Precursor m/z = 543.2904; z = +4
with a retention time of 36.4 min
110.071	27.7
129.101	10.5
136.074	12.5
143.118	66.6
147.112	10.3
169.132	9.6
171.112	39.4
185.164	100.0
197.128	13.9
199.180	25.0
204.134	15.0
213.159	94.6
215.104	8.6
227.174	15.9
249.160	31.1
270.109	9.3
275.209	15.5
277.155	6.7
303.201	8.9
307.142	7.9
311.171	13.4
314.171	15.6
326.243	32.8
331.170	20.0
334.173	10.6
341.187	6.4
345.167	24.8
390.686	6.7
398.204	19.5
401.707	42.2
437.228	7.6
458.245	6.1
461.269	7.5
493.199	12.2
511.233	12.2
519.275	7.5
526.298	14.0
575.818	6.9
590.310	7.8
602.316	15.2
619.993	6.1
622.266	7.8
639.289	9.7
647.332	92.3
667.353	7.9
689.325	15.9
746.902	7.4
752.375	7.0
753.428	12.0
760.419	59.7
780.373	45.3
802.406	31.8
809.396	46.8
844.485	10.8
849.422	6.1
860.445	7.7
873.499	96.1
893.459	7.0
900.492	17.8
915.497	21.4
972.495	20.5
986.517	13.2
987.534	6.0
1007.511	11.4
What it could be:
1. AVAAIN(deam)HVQDIHFEAVIGHK | tentative, 55%
2. AVAAINHVQDIHFEAVIGHK isolated at M+1 | doubtful, 5%
3. anything else | tentative, 40%
The extra dalton could be deamidation or an isotope peak.
Neutral mass: 2169.132 Da
Fragment assignments (top candidate): immonium H 110.07 | y1-H2O 129.10 | a2 143.12 | y1 147.11 | b2 171.11 | b7-NH3++ 331.17 | y3 341.19 | y9++ 519.28 | y10++ 575.82 | y16+++ 619.99 | y18+++ 667.35 | y13++ 746.90 | y7 753.43 | b15++ 809.40 | y8 900.49 | b17++ 915.50

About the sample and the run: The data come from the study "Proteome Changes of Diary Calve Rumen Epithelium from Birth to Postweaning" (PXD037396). Organism of origin: Bos taurus. Experimental condition: strain: Holstein; material: rumen epithelium. For digestion, trypsin was used. Measured on Q Exactive HF (HCD).